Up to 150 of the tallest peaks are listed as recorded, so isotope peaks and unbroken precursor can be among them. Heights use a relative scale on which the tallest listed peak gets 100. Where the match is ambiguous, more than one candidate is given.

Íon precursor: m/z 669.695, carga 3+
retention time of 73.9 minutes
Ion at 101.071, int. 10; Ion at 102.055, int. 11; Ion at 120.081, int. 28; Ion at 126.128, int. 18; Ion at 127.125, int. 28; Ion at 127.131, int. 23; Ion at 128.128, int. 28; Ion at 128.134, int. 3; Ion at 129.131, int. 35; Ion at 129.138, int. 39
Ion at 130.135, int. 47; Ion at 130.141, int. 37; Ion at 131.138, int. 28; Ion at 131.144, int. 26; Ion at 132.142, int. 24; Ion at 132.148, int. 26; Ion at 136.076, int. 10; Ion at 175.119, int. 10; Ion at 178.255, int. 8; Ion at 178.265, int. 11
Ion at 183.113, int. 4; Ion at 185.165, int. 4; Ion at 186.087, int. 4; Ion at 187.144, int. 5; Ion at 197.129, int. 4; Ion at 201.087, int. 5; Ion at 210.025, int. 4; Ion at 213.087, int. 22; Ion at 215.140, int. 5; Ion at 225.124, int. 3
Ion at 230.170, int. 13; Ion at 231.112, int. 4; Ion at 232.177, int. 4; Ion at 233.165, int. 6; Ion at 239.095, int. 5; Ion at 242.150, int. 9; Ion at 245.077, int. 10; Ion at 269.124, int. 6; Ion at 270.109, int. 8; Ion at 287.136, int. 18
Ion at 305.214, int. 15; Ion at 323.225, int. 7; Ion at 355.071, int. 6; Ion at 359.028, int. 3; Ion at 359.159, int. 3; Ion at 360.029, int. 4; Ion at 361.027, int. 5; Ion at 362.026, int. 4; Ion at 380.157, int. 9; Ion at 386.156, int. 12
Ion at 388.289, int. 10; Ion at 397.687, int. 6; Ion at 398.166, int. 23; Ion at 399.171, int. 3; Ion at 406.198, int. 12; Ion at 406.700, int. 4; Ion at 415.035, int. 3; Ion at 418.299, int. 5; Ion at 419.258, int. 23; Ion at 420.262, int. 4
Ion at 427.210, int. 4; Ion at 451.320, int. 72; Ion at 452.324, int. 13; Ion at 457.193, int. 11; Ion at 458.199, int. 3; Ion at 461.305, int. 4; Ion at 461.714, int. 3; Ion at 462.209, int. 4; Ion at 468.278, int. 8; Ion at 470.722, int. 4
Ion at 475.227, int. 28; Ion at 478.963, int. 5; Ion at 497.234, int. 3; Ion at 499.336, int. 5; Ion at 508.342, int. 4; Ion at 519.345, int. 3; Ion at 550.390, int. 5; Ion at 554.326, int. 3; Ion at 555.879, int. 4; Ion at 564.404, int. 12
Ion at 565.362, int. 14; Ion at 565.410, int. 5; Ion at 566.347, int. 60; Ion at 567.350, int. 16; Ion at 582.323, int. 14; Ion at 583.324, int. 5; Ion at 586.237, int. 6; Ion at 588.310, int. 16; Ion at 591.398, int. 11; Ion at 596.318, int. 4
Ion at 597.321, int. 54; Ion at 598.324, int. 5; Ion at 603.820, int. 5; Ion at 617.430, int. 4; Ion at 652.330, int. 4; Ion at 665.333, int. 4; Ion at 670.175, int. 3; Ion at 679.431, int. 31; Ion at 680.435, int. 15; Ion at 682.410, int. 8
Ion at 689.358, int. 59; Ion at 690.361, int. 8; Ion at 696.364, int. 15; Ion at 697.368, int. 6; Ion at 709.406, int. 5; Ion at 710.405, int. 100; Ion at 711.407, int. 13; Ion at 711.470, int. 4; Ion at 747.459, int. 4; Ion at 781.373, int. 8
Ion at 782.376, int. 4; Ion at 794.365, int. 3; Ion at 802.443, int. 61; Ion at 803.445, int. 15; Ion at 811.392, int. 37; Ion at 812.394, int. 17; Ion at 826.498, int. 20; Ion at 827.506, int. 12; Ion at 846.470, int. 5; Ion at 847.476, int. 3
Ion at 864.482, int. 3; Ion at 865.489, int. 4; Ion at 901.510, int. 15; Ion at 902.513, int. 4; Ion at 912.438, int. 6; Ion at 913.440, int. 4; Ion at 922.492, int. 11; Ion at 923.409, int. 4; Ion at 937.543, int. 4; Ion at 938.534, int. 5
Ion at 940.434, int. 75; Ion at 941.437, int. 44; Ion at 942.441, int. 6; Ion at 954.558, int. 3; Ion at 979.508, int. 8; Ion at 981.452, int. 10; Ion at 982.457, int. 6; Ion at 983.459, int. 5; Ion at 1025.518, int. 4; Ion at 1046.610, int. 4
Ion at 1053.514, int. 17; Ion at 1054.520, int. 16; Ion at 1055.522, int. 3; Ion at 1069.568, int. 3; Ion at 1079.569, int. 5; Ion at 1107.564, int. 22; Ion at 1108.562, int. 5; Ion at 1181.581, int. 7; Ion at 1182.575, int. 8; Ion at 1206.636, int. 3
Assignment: [TMTpro]-NYNDELQFLDK[TMTpro]
Match probability: 0.99
Lower-ranked matches: none in contention
Modified residues: a TMTpro tag on the N-terminus and a TMTpro tag on K11; Molecular formula: C78[13C]14H141N17[15N]4O28; Theoretical neutral mass: 2006.0606 Da; Intensity explained: 51%; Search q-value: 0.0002; Source protein: RNA-splicing ligase RtcB homolog (Rtcb, Q99LF4); Order not shown by the fragments: none
Marked peaks:
451.320: y1
566.347: y2
679.431: y3
826.498: y4
954.558: y5
419.258: b1
582.323: b2
696.364: b3
811.392: b4
940.434: b5
1053.514: b6
1181.581: b7
794.365: b4-NH3
923.409: b5-NH3
554.326: a2
912.438: a5
1025.518: a6
101.071: Q immonium
102.055: E immonium
120.081: F immonium
136.076: Y immonium
305.214: intact tag
126.128: tag reporter
127.125: tag reporter
127.131: tag reporter
128.128: tag reporter
128.134: tag reporter
129.131: tag reporter
129.138: tag reporter
130.135: tag reporter
130.141: tag reporter
131.138: tag reporter
131.144: tag reporter
132.142: tag reporter
132.148: tag reporter
420.262: b1 M+1
452.324: y1 M+1
567.350: y2 M+1
583.324: b2 M+1
680.435: y3 M+1
697.368: b3 M+1
812.394: b4 M+1
827.506: y4 M+1
913.440: a5 M+1
941.437: b5 M+1
942.441: b5 M+2
1054.520: b6 M+1
1055.522: b6 M+2
1182.575: b7 M+1

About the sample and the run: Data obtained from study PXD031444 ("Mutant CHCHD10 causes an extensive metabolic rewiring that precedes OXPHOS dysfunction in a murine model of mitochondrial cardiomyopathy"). In terms of species, the sample is from Mus musculus. Sample conditions: material: heart. The protease here was trypsin. The instrument was Orbitrap Fusion Lumos, and the fragmentation method was HCD.